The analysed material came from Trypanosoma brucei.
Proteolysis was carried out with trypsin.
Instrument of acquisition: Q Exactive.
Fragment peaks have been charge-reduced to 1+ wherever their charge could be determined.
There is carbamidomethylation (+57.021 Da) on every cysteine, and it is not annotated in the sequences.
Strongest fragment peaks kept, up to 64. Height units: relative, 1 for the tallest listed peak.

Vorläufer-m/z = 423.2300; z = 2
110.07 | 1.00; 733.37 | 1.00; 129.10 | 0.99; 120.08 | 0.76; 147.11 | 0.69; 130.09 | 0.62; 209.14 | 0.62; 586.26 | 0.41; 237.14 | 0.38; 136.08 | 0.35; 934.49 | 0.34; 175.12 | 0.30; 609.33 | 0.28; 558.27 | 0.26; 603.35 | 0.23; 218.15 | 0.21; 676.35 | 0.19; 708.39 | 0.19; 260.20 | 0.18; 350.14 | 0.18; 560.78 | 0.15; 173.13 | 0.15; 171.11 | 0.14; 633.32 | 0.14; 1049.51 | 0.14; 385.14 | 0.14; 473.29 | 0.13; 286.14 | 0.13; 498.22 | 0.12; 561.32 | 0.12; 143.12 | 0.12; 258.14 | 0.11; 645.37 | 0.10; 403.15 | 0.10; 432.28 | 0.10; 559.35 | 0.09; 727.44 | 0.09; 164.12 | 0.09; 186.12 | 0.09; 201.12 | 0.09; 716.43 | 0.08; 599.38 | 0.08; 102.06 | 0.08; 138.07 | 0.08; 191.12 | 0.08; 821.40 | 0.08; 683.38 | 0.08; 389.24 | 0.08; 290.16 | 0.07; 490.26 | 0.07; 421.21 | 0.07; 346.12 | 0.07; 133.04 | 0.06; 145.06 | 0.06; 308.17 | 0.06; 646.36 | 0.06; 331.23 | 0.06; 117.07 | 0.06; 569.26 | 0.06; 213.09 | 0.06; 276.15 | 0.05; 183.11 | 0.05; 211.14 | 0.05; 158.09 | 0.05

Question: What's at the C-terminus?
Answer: K, lysine.

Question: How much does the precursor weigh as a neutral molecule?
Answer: 844.445 Da [(m/z − 1.00728) × 2].

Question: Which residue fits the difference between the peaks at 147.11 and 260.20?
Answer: gap=113.09; residue=leucine or isoleucine (L/I); residue mass=113.08

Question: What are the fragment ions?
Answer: 110.07 H immonium, 129.10 y1-H2O, 130.09 y1-NH3, 136.08 Y immonium, 147.11 y1, 209.14 a2, 237.14 b2, 260.20 y2, 286.14 internal VAD, 290.16 b3-H2O, 308.17 b3, 350.14 internal ADY, 558.27 a5, 586.26 b5, 609.33 y5, 708.39 y6

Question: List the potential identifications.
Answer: HVADYLK 98%

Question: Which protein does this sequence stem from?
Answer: 60S ribosomal protein L5, putative (Tb09.244.2730, Q38CY8), residues 209 to 215.

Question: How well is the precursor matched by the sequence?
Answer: The error is +1.4 ppm relative to the theoretical m/z of 423.2294.

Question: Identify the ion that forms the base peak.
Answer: The ion at m/z 110.07 is H immonium, corresponding to the immonium ion of histidine.